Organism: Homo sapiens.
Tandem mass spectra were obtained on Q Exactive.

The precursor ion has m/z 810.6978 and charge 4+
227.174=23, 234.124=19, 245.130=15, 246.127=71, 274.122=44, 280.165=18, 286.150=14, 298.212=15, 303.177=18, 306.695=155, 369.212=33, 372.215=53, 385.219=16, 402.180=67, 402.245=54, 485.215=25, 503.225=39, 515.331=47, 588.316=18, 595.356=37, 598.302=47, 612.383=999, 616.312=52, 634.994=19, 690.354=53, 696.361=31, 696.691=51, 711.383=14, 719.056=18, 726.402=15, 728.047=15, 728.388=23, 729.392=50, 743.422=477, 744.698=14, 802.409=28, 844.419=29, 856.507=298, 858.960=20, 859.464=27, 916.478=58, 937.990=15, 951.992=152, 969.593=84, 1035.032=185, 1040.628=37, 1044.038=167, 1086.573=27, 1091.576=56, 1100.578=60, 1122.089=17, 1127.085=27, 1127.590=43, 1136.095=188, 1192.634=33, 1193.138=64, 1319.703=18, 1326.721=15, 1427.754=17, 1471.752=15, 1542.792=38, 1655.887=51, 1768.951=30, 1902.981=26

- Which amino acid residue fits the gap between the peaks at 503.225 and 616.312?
  The spacing comes out at 113.087. That corresponds to leucine or isoleucine (L/I), residue mass 113.084.

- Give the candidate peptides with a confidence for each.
  #1 C[+57.0215]LQTLLDTKFVHFIDAPSLALIMPIVQR - 0.99

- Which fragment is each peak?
  internal LL (227.17); internal IM (245.13); a2 (246.13); b2 (274.12); y2-NH3 (286.15); internal LAL (298.21); y2 (303.18); y5^2+ (306.70); internal APSL (369.21); y6^2+ (372.22); y3-NH3 (385.22); b3 (402.18); y3 (402.25); b4-H2O (485.22); b4 (503.23); y4 (515.33); a5 (588.32); y5-NH3 (595.36); b5-H2O (598.30); y5 (612.38); b5 (616.31); b16^3+ (634.99); b18^3+ (696.36); b18^3+ isotope (696.69); b6-H2O (711.38); y6-NH3 (726.40); b6 (729.39); y6 (743.42); b7 (844.42); y7 (856.51); b14^2+ (858.96); b14^2+ isotope (859.46); b15^2+ (916.48); b16^2+ (951.99); y8 (969.59); b18-H2O^2+ (1035.03); y9 (1040.63); b18^2+ (1044.04); b19-H2O^2+ (1091.58); b19^2+ (1100.58); b20-H2O^2+ (1127.09); b20-NH3^2+ (1127.59); b20^2+ (1136.10); b21^2+ (1192.63); b21^2+ isotope (1193.14); b11 (1319.70); b16 (1902.98)